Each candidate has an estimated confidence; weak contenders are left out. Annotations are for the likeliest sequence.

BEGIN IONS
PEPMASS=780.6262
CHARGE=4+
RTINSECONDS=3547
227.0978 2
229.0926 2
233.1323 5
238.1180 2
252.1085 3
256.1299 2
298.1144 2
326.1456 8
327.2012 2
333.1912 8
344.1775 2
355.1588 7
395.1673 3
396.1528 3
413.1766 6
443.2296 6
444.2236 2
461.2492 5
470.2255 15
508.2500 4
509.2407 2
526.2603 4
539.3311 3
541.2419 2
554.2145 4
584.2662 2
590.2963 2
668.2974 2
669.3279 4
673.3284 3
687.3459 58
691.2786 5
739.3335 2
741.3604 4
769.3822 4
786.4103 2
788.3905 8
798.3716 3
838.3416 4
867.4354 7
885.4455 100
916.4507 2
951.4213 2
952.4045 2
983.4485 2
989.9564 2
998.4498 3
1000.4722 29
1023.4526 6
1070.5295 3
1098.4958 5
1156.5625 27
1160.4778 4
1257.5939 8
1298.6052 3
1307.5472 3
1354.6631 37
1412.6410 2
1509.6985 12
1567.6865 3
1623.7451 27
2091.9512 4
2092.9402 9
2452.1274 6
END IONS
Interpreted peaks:
  333.1912 y2
  461.2492 y3
  590.2963 y4
  687.3459 y5
  344.1775 y5++
  788.3905 y6
  885.4455 y7
  443.2296 y7++
  1000.4722 y8
  1156.5625 y10
  1257.5939 y11
  1354.6631 y12
  2452.1274 y21
  444.2236 y3-NH3
  669.3279 y5-H2O
  867.4354 y7-H2O
  983.4485 y8-NH3
  798.3716 b8-NH3
  229.0926 int NN
  238.1180 int PTG-H2O
  252.1085 int HN
  256.1299 int PTG
  326.1456 int PNN
  355.1588 int PEQ
  413.1766 int PNNS
  470.2255 int PTGVD
  526.2603 int PNNSI
  541.2419 int PEQW
  673.3284 int PNNSIF
Assignment: AAPNNSIFLFHAC(cam)AHNPTGVDPTPEQWK [90%]
Chemical formula: C140H203N39O41S
Theoretical neutral mass: 3118.4719 Da
Explained intensity: 72%
Backbone bonds with an ion: 11 of 27

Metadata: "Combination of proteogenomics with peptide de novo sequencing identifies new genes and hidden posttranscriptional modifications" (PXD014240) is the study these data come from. The sample was taken from Sordaria macrospora. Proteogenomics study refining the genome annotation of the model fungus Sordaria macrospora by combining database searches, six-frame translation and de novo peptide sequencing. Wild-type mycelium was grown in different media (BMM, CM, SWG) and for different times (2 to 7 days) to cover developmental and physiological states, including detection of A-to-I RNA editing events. Conditions of this sample: strain: R19027 (wild type); genotype: wild type; genome: PRJNA391581; material: mycelium; time: 7 days; medium: BMM liquid medium; method: trypsin digestion, pH 8. Digestion enzyme: trypsin.